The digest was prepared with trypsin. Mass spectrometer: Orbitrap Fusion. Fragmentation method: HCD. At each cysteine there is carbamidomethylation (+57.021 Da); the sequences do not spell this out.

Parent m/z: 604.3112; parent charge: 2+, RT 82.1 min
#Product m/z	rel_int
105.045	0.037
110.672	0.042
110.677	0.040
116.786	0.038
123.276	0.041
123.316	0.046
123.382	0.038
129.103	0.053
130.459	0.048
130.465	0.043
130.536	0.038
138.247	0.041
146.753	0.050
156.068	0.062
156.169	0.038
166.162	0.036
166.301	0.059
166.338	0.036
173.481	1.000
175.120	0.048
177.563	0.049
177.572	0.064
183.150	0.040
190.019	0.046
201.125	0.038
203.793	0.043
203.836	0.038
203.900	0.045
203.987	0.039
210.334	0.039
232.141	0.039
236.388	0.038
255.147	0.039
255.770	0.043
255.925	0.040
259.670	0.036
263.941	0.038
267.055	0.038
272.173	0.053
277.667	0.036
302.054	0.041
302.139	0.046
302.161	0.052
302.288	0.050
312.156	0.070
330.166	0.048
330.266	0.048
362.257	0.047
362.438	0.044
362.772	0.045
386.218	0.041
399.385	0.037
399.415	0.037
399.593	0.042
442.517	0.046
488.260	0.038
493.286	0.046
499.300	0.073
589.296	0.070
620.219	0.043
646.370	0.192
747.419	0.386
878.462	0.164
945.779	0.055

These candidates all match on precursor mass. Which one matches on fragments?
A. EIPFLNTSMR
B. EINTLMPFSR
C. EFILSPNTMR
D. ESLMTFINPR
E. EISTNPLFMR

D, ESLMTFINPR. b and y ions matched in the spectrum: 1 for A, 1 for B, 1 for C, 8 for D and 3 for E.

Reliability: 0.99
Explained peaks: {"175.120": "y1", "255.147": "y2-NH3", "272.173": "y2", "312.156": "b3-H2O", "330.166": "b3", "386.218": "y3", "499.300": "y4", "646.370": "y5", "747.419": "y6", "878.462": "y7"}